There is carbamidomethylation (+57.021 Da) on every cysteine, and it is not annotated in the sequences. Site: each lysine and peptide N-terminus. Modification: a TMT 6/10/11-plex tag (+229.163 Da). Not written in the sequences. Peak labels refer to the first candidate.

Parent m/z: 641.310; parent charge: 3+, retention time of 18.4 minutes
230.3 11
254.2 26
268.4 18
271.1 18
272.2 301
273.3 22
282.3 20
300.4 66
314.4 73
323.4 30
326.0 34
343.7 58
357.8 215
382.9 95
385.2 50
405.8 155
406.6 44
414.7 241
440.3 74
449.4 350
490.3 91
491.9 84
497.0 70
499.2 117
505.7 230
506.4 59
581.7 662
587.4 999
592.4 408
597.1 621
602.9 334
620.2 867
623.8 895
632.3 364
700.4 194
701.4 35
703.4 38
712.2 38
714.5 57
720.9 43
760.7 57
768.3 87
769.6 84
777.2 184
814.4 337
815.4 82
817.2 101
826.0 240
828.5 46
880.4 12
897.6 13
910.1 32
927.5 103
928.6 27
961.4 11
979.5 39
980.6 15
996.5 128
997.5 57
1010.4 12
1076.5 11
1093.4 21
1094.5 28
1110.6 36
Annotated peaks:
272.2  y(2) +PR
385.2  y(3) +I
700.4  y(6) +NSN
814.4  y(7) +N
927.5  y(8) +L
1094.5  y(9) +S[Phospho]
490.3  b(2) +LM[Oxidation]
314.4  b(3)++ +H
714.5  b(4) +S
357.8  b(4)++
828.5  b(5) +N
414.7  b(5)++
769.6  b(11)++
254.2  y(2)-H2O
996.5  y(9)-H3PO4
1110.6  y(10)-H3PO4
449.4  b(6)-H3PO4++
505.7  b(7)-H3PO4++
602.9  b(8)-H2O++
620.2  b(9)-H3PO4++
703.4  b(10)-H2O++
777.2  b(12)-H3PO4++
817.2  b(12)-H2O++
499.2  y(4) or y(9)-H3PO4++
701.4  y(6) M+1
815.4  y(7) M+1
928.6  y(8) M+1
997.5  y(9)-H3PO4 M+1
Best hit: LM[Oxidation]HSNS[Phospho]LNNSNIPR [99%]
Formula: C73[13C]4H130N24[15N]O28PS
Explained intensity: 45%
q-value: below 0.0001
Measured neutral mass: 1920.908 Da
Residues whose order the peaks leave open: L1-M2, N9-N11, P13-R14

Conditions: Taxon: Homo sapiens. Conditions of this sample: strain: ALL-5 primary acute lymphoblastic leukemia cells; material: cells (G1 phase, elutriated); health: acute lymphoblastic leukemia; medium: Iscove's Modified Dulbecco's Medium with supplements; extract: phosphopeptide enriched (TiO2 and Fe-NTA). The protein sample was treated with trypsin for digestion. Data were collected on Orbitrap Fusion Lumos. Low-resolution MS/MS; allow 0.5 m/z on fragment masses.